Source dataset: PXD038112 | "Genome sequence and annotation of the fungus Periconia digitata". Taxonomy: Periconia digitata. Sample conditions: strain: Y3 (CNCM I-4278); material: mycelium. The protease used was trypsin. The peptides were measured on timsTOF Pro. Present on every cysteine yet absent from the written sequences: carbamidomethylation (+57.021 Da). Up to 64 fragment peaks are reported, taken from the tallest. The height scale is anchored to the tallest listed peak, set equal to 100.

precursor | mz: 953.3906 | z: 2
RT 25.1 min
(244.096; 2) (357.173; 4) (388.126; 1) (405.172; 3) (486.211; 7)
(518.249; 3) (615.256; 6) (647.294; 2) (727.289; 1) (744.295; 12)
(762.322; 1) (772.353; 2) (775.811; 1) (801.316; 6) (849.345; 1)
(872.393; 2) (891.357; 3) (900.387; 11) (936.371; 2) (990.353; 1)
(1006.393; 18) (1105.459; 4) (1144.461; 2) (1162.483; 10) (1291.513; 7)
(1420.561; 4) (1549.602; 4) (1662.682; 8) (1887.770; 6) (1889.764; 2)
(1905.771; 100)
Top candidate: DQLEEEGVDEDEIDDR, very strong, 99%
Elemental formula: C75H116N20O38; Theoretical neutral mass: 1904.7759 Da; Mass error: -4.9 ppm; Intensity explained: 93%; Cleavages seen: 12 of 15; Source protein: CWF21 domain-containing protein (PDIGIT_LOCUS6704, A0A9W4UEY2); Organism: Periconia digitata; Order taken from the database: D1-Q2, D14-R16
What each peak is:
m/z 244.096: b2
m/z 357.173: b3
m/z 405.172: y3
m/z 486.211: b4
m/z 518.249: y4
m/z 615.256: b5
m/z 647.294: y5
m/z 727.289: b6-NH3
m/z 744.295: b6
m/z 762.322: y6
m/z 801.316: b7
m/z 872.393: a8
m/z 891.357: y7
m/z 900.387: b8
m/z 1006.393: y8
m/z 1105.459: y9
m/z 1144.461: b10
m/z 1162.483: y10
m/z 1291.513: y11
m/z 1420.561: y12
m/z 1549.602: y13
m/z 1662.682: y14
m/z 1905.771: precursor